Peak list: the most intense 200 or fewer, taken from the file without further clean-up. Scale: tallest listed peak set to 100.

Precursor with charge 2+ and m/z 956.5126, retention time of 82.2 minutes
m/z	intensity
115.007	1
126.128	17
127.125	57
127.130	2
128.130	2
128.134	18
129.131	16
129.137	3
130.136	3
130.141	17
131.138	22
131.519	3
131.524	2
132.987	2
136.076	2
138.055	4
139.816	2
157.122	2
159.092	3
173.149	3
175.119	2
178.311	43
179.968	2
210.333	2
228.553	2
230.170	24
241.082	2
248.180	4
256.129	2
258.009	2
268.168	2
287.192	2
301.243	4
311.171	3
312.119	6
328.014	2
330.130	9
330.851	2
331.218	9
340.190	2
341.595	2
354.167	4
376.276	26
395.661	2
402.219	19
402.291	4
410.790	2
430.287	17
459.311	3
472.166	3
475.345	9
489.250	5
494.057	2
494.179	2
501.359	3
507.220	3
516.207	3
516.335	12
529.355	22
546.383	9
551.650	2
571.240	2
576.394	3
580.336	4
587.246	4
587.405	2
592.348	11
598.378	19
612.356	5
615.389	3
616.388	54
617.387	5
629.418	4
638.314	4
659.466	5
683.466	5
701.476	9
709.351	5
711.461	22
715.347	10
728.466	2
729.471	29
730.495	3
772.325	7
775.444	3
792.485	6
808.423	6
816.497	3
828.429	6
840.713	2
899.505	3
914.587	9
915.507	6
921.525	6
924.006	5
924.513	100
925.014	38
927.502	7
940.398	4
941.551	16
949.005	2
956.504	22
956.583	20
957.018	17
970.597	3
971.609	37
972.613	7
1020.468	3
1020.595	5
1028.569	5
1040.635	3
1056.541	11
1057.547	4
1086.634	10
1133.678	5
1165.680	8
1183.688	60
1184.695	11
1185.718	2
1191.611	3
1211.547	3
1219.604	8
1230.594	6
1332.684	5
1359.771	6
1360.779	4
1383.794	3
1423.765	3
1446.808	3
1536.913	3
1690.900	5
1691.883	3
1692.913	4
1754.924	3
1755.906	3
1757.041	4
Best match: [+229.1629]-GDSPELVEYIGM[+15.9949]K[+229.1629] (probable)
Modifications: a TMT 6/10/11-plex tag on the N-terminus, oxidation on M12 and a TMT 6/10/11-plex tag on K13 | Chemical formula: C79[13C]8H140N16[15N]2O27S | Theoretical neutral mass: 1911.0065 Da | Order not shown by the fragments: P4-E5, G11-M12
Fragment ions: tag reporter (126.13), tag reporter (127.13), tag reporter (127.13), tag reporter (128.13), tag reporter (128.13), tag reporter (129.13), tag reporter (129.14), tag reporter (130.14), tag reporter (130.14), tag reporter (131.14), immonium Y (136.08), whole tag (230.17), b1 (287.19), y1 (376.28), b2 (402.22), y2-CH4SO (459.31), b3 (489.25), y3-CH4SO (516.34), y3 (580.34), y4-CH4SO (629.42), b5 (715.35), y5-CH4SO (792.49), b6 (828.43), a7 (899.51), y6-CH4SO (921.53), precursor-CH4SO(2+) (924.51), precursor-CH4SO(2+) M+1 (925.01), b7 (927.50), y7-CH4SO (1020.60), b8 (1056.54), b8 M+1 (1057.55), y8-CH4SO (1133.68), a9 (1191.61), b9 (1219.60), b10 (1332.68), y10-CH4SO (1359.77), y10-CH4SO M+1 (1360.78), y10 (1423.77), y11-CH4SO (1446.81)

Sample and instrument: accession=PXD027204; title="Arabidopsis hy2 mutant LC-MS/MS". Sample origin: Arabidopsis thaliana. Sample details: strain: Col-4; material: seedlings; genotype: wild type; medium: half-strength Murashige and Skoog, 1% sucrose, agar; fraction: 5. Proteolytic enzyme: trypsin. Instrument: Orbitrap Fusion Lumos (fragmentation by HCD).